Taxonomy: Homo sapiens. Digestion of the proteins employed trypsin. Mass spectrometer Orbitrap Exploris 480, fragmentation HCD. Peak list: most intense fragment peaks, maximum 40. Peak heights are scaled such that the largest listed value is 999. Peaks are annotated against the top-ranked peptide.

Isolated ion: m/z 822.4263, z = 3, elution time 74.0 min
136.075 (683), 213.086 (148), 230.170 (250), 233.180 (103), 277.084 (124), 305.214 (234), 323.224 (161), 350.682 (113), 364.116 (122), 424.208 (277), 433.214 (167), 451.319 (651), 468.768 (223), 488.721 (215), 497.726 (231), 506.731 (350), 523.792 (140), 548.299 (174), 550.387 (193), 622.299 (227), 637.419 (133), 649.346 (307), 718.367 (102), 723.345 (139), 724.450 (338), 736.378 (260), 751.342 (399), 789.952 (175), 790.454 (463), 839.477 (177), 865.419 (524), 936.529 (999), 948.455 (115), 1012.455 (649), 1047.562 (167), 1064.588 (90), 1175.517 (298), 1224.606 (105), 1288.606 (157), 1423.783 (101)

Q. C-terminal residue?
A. K, that is, lysine.

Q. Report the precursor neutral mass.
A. 2464.257 Da, the result of (m/z minus 1.00728) times 3.

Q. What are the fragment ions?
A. Y immonium 136.08, internal PD 213.09, internal EM(+15.99) 277.08, intact tag 305.21, internal SEM(+15.99) 364.12, y(1) 451.32, y(6) 2+ 468.77, y(7)-H2O 2+ 523.79, b(3) 548.30, y(2) 550.39, y(3) 637.42, b(4) 649.35, b(5)-H2O 718.37, y(4) 724.45, b(5) 736.38, y(5) 839.48, b(6) 865.42, y(6) 936.53, b(7)-CH4SO 948.46, b(7) 1012.46, y(7)-NH3 1047.56, y(7) 1064.59, b(8) 1175.52, b(9)-CH4SO 1224.61, b(9) 1288.61

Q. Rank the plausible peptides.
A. (+304.21)-GGETSEM(+15.99)YLIQPDSSVK(+304.21) (confident, 99%)

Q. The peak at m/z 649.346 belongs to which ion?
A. m/z 649.346 is labelled b(4), which refers to the first 4 residues (GGET), charge 1+.